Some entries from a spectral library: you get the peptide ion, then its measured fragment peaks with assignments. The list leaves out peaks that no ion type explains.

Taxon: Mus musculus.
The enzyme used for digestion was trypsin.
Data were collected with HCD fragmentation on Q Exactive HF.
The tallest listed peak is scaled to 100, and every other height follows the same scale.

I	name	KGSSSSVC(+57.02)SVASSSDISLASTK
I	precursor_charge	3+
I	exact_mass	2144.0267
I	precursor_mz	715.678
* [880.3771, 100] = b9
* [862.3650, 99] = b9-H2O
* [1095.5459, 92] = y11
* [1166.5785, 86] = y12
* [606.3418, 83] = y6
* [633.3170, 71] = b7
* [406.2284, 61] = y4
* [921.4895, 60] = y9
* [335.1905, 58] = y3
* [129.1018, 52] = y1-H2O
* [1008.5113, 51] = y10
* [979.4454, 48] = b10
* [834.4572, 44] = y8
* [719.4272, 41] = y7
* [133.0426, 41] = Imm-C(cam)
* [534.2495, 37] = b6
* [793.3488, 34] = b8
* [147.1119, 34] = y1
* [1050.4868, 32] = b11
* [519.3132, 30] = y5
* [248.1595, 24] = y2
* [516.2407, 23] = b6-H2O
* [481.2207, 23] = b10-H2O++
* [615.3102, 17] = b7-H2O
* [130.0859, 15] = y1-NH3
* [308.1593, 10] = b7-H2O++
* [317.1625, 8] = b7++
* [377.1299, 7] = internal-SSSD
* [431.6852, 6] = b9-H2O++
//
Match confidence: near certain, 99%